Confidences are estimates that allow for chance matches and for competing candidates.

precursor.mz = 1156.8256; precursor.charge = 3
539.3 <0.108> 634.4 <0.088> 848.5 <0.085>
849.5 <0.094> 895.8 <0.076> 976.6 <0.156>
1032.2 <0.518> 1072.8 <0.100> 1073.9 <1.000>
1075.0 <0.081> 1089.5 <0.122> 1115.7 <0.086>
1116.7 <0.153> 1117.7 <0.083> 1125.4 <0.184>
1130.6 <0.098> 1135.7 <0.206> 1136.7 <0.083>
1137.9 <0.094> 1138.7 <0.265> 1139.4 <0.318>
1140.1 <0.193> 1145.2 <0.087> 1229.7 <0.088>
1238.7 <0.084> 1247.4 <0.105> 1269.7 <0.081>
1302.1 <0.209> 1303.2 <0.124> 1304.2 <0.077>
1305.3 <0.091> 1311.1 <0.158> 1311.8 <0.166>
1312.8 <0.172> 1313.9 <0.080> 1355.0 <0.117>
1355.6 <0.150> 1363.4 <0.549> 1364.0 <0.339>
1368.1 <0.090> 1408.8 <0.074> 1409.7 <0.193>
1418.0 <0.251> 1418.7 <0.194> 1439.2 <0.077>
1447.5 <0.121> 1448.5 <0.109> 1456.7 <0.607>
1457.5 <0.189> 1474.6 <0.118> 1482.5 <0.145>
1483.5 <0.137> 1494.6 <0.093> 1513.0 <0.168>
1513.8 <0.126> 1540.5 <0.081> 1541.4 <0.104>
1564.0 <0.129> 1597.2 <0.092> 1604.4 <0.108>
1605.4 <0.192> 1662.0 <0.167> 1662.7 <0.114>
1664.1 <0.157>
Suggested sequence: DNLTLWTSDM(ox)Q(deam)GDGEEQNKEALQDVEDENQ
Reliability: 80%
Next best: DNLTLWTSDM(ox)QGDGEEQN(deam)KEALQDVEDENQ - 5%
From protein: 14-3-3 protein epsilon (Ywhae, P62259)
Protein positions: 226-255
Observed mass: 3467.455 Da
Peak labels (best match): 539.3 b5-H2O, 634.4 y5, 848.5 y7, 976.6 y8, 1073.9 y19^2, 1089.5 y9, 1138.7 y20^2, 1247.4 b22^2, 1269.7 y22^2, 1302.1 b23-H2O^2, 1311.1 b23^2, 1363.4 y24^2, 1456.7 y25^2, 1482.5 b26^2, 1494.6 b13, 1513.0 y26^2, 1540.5 b27^2, 1564.0 y27^2, 1662.0 b29^2

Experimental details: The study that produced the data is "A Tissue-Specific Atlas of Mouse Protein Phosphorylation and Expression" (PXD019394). The sample material stems from Mus musculus. Conditions of this sample: run type: fraction series; material: brain; extract: whole proteome, in-gel tryptic digest; fraction: 10. Proteolytic enzyme: trypsin. Instrument: LTQ Orbitrap (fragmentation by CID). MS2 resolution: low (0.5 m/z tolerance).